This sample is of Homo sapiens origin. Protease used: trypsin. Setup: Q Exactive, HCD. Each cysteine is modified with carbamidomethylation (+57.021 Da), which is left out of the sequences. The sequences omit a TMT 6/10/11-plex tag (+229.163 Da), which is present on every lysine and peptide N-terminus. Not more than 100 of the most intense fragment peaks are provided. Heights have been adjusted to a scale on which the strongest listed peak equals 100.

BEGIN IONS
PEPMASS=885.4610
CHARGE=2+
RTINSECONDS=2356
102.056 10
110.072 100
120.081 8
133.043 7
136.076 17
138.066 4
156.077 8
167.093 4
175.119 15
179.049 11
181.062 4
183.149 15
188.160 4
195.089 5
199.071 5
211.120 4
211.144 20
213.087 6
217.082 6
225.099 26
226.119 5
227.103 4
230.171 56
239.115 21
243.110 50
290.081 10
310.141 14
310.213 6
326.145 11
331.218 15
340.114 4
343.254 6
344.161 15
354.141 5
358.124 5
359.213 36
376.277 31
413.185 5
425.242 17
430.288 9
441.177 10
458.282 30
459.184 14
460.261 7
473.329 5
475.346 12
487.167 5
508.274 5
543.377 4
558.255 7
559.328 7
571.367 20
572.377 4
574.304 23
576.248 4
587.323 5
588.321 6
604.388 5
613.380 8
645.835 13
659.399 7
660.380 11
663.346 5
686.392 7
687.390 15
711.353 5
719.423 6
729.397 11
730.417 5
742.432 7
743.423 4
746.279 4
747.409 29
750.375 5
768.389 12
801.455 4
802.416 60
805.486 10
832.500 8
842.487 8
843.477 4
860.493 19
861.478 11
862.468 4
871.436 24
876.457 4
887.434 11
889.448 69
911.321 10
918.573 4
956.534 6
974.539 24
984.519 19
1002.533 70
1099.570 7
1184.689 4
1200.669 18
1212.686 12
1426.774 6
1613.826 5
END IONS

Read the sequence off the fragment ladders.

From precursor m/z 885.4610 and charge 2+, the neutral mass comes to 1768.907 Da.

For the y series, read from the C-terminus and start from water plus a proton (19.018):
y2 243.110: +224.092 = perhaps H + S (order unknown)
y3 344.161: +101.051 = T
y4 459.184: +115.023 = D
y5 558.255: +99.071 = V
y7 768.389: +210.134 = perhaps L/I + P (order unknown)
Final y -> MH+: 1001.53 = a stretch that the mass alone does not identify

The b ions, taken from the N-terminus, build up from a proton (1.007):
b1 359.213: +358.206 = E with the terminal +229.16
b2 460.261: +101.048 = T
b3 574.304: +114.043 = N
b4 687.390: +113.086 = L/I
b5 802.416: +115.026 = D
b6 889.448: +87.032 = S
b7 1002.533: +113.085 = L/I
b ion 1426.774: +424.241 = a stretch that the mass alone does not identify
From the last b ion up to MH+ less water: 325.13 = a stretch that the mass alone does not identify

Combined: ETNLDSL(210.134 Da)VDT(224.092 Da). These steps give only the mass of each gap. Each L may be isoleucine.

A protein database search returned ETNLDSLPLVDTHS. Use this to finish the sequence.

Gap 210.134 -> PL (210.137)
Gap 224.092 -> HS (224.091)
Whole peptide: calculated 1768.905 Da, measured 1768.907.

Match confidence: high, 99%
Peak identities:
ion	m/z
immonium E	102.056
immonium H	110.072
internal LP-CO	183.149
internal DT-H2O	199.071
internal TH-CO	211.120
internal LP	211.144
internal DT	217.082
y2-H2O	225.099
cleaved tag	230.171
internal TH	239.115
y2	243.110
internal PLV	310.213
y3-H2O	326.145
a1	331.218
y3	344.161
internal DTH	354.141
b1	359.213
internal PLVD	425.242
y4-H2O	441.177
y4	459.184
b2	460.261
y5	558.255
b3	574.304
internal PLVDTH	663.346
b4	687.390
y7-H2O	750.375
y7	768.389
b5	802.416
b6-H2O	871.436
prec-H2O^2+	876.457
b6	889.448
a7	974.539
b7-H2O	984.519
b7	1002.533
b11	1426.774